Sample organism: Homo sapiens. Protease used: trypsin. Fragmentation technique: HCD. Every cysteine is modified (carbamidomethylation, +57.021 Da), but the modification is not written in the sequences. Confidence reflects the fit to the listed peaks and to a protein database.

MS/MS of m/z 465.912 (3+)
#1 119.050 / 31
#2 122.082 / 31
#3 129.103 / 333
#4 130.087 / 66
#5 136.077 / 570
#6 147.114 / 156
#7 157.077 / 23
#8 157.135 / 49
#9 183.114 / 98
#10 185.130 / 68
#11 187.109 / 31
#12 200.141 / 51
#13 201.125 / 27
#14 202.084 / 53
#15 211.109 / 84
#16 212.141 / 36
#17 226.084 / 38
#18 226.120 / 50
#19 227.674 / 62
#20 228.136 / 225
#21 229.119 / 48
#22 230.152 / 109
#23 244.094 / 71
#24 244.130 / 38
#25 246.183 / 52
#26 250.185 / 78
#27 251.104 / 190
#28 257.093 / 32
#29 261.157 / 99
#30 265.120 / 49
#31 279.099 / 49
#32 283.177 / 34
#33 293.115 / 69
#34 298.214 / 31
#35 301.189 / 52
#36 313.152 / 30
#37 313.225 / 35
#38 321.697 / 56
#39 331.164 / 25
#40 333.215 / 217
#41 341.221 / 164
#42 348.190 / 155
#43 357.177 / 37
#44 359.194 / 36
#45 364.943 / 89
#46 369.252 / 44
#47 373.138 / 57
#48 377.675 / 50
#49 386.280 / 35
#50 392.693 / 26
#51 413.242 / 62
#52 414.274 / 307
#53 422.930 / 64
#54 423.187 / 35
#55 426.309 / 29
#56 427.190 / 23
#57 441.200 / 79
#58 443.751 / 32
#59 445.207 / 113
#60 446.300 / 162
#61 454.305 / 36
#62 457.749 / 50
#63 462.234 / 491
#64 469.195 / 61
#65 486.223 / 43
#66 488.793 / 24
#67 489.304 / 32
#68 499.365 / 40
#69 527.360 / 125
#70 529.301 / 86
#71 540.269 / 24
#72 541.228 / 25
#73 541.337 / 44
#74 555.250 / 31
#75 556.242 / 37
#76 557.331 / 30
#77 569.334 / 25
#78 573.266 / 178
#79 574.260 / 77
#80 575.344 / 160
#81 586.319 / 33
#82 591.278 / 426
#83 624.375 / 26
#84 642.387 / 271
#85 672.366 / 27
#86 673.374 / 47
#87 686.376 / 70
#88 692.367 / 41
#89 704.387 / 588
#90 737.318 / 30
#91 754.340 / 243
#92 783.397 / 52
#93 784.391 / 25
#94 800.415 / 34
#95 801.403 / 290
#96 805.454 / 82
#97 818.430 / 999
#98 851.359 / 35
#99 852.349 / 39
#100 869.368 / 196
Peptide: TKALIDYENSNK (confident, 99%)
Chemical formula: C60H98N16O22 | Matched intensity: 45% | Backbone bonds with an ion: 10 of 11 | Observed mass: 1394.714 Da
Assignments: {"y1-H2O": 129.103, "y1-NH3": 130.087, "Imm-Y": 136.077, "y1": 147.114, "b2-H2O": 212.141, "b2": 230.152, "y2-NH3": 244.130, "y2": 261.157, "b3-H2O": 283.177, "internal-ALI": 298.214, "b3": 301.189, "internal-KAL": 313.225, "b6²⁺": 321.697, "y3-NH3": 331.164, "y3": 348.190, "y6²⁺": 377.675, "a4": 386.280, "internal-ALID": 413.242, "b4": 414.274, "internal-KALI": 426.309, "y4-NH3": 445.207, "y4": 462.234, "a5": 499.365, "b5": 527.360, "y5-H2O": 573.266, "y5": 591.278, "b6-H2O": 624.375, "b6": 642.387, "y6-NH3": 737.318, "y6": 754.340, "b7": 805.454, "y7-H2O": 851.359, "y7-NH3": 852.349, "y7": 869.368}